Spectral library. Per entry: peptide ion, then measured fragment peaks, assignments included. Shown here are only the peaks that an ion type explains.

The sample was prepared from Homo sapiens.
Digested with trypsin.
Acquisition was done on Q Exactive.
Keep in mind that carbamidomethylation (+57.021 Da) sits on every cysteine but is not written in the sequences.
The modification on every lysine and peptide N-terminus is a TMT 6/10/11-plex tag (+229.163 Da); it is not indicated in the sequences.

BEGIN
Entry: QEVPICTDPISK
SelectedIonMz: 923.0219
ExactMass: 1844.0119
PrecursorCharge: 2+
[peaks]
230.170(6270) whole tag
330.235(978) a1
358.228(2069) b1
376.275(1963) y1
459.276(2307) a2
463.309(2341) y2
487.272(10000) b2
558.349(1874) a3
586.340(4895) b3
587.245(1181) int PICTD
673.444(9829) y4
683.399(476) b4
771.440(1051) y5-NH3
788.478(419) y5
1172.578(1749) b8
1259.685(1978) y9
END
Posterior probability: 0.90